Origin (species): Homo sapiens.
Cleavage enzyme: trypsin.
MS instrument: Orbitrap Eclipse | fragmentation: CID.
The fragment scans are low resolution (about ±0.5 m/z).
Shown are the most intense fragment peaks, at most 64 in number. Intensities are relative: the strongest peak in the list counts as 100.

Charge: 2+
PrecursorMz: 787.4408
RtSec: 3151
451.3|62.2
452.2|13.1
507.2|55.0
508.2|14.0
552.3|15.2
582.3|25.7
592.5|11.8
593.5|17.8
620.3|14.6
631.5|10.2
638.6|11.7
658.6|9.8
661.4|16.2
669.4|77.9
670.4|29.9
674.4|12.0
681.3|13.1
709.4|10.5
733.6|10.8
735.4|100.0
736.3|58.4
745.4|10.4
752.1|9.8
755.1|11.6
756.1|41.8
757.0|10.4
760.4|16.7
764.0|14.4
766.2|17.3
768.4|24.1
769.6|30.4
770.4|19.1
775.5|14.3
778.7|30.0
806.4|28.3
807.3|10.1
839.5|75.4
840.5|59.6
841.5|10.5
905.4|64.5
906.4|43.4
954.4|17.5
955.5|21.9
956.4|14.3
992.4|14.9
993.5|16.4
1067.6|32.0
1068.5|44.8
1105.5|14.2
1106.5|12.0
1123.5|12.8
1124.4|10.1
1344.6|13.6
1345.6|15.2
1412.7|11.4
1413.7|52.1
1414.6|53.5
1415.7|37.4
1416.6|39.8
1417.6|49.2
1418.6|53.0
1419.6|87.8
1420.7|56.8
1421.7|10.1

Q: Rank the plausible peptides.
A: (tmtpro)-SDLDAVSMK(tmtpro)
Estimated probability: 99%

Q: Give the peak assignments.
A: 451.3 y1, 452.2 y1 M+1, 507.2 b2, 508.2 b2 M+1, 582.3 y2, 620.3 b3, 669.4 y3, 670.4 y3 M+1, 735.4 b4, 736.3 b4 M+1, 768.4 y4, 778.7 parent-H2O²⁺, 806.4 b5, 807.3 b5 M+1, 839.5 y5, 905.4 b6, 906.4 b6 M+1, 954.4 y6, 992.4 b7, 1067.6 y7, 1105.5 b8-H2O, 1106.5 b8-H2O M+1, 1123.5 b8, 1124.4 b8 M+1

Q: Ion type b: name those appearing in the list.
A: b2, b3, b4, b5, b6, b7 and b8.

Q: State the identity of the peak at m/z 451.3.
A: m/z 451.3: y1, the last residue (K), charge 1+.

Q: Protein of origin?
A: Microtubule-actin cross-linking factor 1, isoforms 1/2/3/4/5 (MACF1, Q9UPN3), residues 1106 to 1114.